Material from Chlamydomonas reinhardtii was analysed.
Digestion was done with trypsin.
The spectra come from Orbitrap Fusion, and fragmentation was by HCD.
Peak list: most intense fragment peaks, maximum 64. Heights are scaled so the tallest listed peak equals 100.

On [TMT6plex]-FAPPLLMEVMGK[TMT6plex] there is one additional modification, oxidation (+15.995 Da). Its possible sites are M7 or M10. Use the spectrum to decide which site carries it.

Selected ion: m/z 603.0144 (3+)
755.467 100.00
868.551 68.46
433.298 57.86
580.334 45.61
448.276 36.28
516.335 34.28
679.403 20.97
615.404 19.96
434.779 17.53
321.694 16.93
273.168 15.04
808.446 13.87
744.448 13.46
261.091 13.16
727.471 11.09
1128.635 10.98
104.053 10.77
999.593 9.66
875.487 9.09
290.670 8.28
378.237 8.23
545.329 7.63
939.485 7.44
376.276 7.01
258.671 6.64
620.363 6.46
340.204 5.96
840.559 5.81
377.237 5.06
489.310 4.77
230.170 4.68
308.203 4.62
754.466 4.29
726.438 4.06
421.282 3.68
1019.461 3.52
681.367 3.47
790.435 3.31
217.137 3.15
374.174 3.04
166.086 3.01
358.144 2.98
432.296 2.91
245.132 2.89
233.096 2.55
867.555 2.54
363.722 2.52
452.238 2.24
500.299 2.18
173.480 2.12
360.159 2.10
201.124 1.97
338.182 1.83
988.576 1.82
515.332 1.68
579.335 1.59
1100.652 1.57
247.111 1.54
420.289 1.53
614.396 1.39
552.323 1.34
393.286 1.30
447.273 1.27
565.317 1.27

It is M10, and not M7, that fits y3 at 580.334, y4 at 679.403 and y5 at 808.446. The position is M10, as in [TMT6plex]-FAPPLLMEVM[Oxidation]GK[TMT6plex].

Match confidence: very strong, 99%
Annotated peaks: b5 755.467, b6 868.551, y2 433.298, y3 580.334, b2 448.276, y3-CH4SO 516.335, y4 679.403, y4-CH4SO 615.404, y5 808.446, y5-CH4SO 744.448, int. ME 261.091, a5 727.471, b8 1128.635, imm. M 104.053, b7 999.593, y6-CH4SO 875.487, y3 2+ 290.670, b3 545.329, y6 939.485, y1 376.276, y3-CH4SO 2+ 258.671, y4 2+ 340.204, a6 840.559, b1 377.237, tag ion 230.170, y4-CH4SO 2+ 308.203, int. PPLL 421.282, int. PPLLME 681.367, y5-H2O 790.435, int. LM-CO 217.137, int. LME 374.174, int. LM 245.132, int. ME-CO 233.096, int. MEV 360.159, y7-CH4SO 988.576, int. VM[Oxidation] 247.111, int. PPLLM 552.323